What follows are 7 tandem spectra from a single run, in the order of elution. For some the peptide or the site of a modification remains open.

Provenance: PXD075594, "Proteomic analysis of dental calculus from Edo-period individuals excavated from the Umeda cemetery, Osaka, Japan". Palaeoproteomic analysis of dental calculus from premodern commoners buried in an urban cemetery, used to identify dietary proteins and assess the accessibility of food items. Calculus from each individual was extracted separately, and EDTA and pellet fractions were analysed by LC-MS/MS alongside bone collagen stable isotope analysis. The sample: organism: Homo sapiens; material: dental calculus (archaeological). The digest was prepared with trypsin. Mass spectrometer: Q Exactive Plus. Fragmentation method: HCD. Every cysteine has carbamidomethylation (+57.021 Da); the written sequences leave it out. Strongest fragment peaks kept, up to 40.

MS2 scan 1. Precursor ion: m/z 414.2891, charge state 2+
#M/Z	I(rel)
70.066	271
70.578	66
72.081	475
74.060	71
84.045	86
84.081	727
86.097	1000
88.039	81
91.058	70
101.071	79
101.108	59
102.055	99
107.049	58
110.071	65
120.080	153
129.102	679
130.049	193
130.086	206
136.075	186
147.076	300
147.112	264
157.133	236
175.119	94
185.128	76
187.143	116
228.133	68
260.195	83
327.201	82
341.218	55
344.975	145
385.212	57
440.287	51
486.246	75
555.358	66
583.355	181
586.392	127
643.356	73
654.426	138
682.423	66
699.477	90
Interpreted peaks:
m/z 86.097: immonium L/I
m/z 84.081: immonium K-NH3
m/z 129.102: y1-H2O
m/z 72.081: immonium V
m/z 147.112: y1
m/z 130.086: y1-NH3
m/z 586.392: y5
m/z 699.477: y6
m/z 260.195: y2
m/z 327.201: internal LNV
m/z 101.108: a1
m/z 341.218: internal LLN
m/z 440.287: internal LLNV
Possible identities:
  KLLNVLK, very weak, 35%
  KLINVIK, very weak, 35%
  none of these, very weak, 30%

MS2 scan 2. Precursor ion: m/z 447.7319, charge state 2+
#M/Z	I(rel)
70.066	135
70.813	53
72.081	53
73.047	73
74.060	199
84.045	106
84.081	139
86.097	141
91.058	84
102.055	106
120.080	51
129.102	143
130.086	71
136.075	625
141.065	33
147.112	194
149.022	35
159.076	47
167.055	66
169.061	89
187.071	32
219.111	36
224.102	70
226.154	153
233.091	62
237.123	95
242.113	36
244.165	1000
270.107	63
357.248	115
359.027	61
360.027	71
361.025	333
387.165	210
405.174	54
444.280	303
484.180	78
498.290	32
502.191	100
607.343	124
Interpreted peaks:
m/z 244.165: y2
m/z 136.075: immonium Y
m/z 444.280: y4
m/z 74.060: immonium T
m/z 147.112: y1
m/z 226.154: y2-H2O
m/z 129.102: y1-H2O
m/z 86.097: immonium L/I
m/z 84.081: immonium K-NH3
m/z 70.066: immonium P
m/z 607.343: y5
m/z 357.248: y3
m/z 84.045: immonium E-H2O
m/z 102.055: a1
m/z 169.061: b2-H2O
m/z 130.086: y1-NH3
m/z 270.107: b3-H2O
m/z 159.076: a2
m/z 187.071: b2
Possible identities:
  EGTYSLPK, strong, 95%
Error: -0.2 ppm

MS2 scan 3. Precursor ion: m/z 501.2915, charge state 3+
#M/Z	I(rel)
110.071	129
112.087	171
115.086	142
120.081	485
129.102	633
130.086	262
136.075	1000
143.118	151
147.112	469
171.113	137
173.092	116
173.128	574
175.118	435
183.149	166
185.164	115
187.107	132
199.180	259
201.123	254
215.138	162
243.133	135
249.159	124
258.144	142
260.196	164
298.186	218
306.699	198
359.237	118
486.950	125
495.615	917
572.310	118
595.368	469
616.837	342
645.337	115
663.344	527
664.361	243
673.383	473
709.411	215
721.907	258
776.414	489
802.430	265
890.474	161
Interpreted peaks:
m/z 136.075: immonium Y
m/z 495.615: precursor-NH3+++
m/z 663.344: b5
m/z 673.383: y11++
m/z 595.368: y5-NH3
m/z 175.118: y1
m/z 616.837: y10++
m/z 298.186: y5-NH3++
m/z 709.411: y6-NH3
m/z 306.699: y5++
m/z 112.087: immonium R-NH3
m/z 215.138: internal IT
m/z 890.474: b7
m/z 572.310: b9++
m/z 359.237: y3
m/z 645.337: b5-H2O
Possible identities:
  RITEYLNPRIAR, strong, 95%
Error: +0.1 ppm

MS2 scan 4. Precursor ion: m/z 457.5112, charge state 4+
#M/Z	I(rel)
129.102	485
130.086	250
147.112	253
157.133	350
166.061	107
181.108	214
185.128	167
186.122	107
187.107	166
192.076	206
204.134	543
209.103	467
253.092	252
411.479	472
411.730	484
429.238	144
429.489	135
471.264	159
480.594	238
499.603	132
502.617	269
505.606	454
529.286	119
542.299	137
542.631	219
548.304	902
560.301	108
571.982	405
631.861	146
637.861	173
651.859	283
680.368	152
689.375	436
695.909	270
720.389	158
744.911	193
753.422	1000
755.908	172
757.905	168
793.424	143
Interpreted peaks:
m/z 753.422: y13++
m/z 548.304: y14+++
m/z 204.134: y2
m/z 129.102: y1-H2O
m/z 411.730: y14++++ 13C
m/z 411.479: y14++++
m/z 209.103: internal AH
m/z 571.982: y15+++
m/z 157.133: a2
m/z 695.909: y12++
m/z 502.617: y13+++
m/z 147.112: y1
m/z 253.092: internal HD
m/z 130.086: y1-NH3
m/z 181.108: internal AH-CO
m/z 744.911: y13-NH3++
m/z 637.861: y11-NH3++
m/z 185.128: b2
m/z 187.107: y2-NH3
m/z 429.238: y15++++
m/z 429.489: y15++++ 13C
m/z 186.122: y2-H2O
Possible identities:
  IAHDVVRSAYRIIEGK, strong, 90%
Error: -0.3 ppm

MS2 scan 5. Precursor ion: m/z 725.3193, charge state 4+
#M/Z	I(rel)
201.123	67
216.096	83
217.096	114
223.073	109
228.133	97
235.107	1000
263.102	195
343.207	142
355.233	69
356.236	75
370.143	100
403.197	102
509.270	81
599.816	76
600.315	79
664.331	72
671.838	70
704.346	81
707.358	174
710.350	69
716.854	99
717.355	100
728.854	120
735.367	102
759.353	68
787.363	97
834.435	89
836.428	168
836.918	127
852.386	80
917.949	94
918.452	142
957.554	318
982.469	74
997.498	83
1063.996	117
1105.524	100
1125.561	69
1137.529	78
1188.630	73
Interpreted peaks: no assignments
Possible identities: not identified

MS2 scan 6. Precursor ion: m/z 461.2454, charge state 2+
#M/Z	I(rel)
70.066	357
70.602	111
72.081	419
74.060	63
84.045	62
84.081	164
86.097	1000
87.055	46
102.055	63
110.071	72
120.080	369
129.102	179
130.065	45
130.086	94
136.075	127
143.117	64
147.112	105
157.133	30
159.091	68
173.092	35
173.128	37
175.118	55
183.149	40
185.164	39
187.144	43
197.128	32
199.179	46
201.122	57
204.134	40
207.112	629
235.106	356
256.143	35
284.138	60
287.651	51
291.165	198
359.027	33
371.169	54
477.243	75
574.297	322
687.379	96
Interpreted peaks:
m/z 86.097: immonium L/I
m/z 207.112: a2
m/z 120.080: immonium F
m/z 70.066: immonium P
m/z 235.106: b2
m/z 574.297: y5
m/z 291.165: y3
m/z 129.102: y1-H2O
m/z 84.081: immonium K-NH3
m/z 147.112: y1
m/z 687.379: y6
m/z 130.086: y1-NH3
m/z 477.243: y4
m/z 159.091: immonium W
m/z 284.138: internal PW
m/z 371.169: internal PWS
m/z 287.651: y5++
m/z 204.134: y2
m/z 256.143: internal PW-CO
Possible identities:
  SFLPWSGK, strong, 95%
Error: +0.7 ppm

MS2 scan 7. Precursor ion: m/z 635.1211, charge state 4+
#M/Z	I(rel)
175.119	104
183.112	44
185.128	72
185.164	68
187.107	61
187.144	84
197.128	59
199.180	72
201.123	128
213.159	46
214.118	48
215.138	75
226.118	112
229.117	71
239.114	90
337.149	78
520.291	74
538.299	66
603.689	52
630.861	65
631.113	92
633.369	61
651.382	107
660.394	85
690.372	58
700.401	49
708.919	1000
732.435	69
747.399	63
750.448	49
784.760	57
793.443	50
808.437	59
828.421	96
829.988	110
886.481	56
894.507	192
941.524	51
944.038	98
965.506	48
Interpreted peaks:
m/z 708.919: y13++
m/z 894.507: y16++
m/z 201.123: internal LS
m/z 829.988: y15++
m/z 651.382: b6
m/z 175.119: y1
m/z 944.038: y17++
m/z 631.113: precursor-NH3++++ 13C
m/z 239.114: b2
m/z 660.394: y12++
m/z 187.144: internal TL-CO
m/z 215.138: internal TL
m/z 520.291: b5-H2O
m/z 185.128: internal AL
m/z 229.117: internal VE
m/z 732.435: b7-H2O
m/z 185.164: internal VL-CO
m/z 538.299: b5
m/z 630.861: precursor-NH3++++
m/z 633.369: b6-H2O
m/z 187.107: internal SV
m/z 197.128: internal TL-H2O
m/z 750.448: b7
m/z 700.401: y13-NH3++
m/z 213.159: internal VL
m/z 183.112: internal LS-H2O
Possible identities:
  HTLSVLVENKPGVLTRVSALFTR, strong, 90%
Error: +2.5 ppm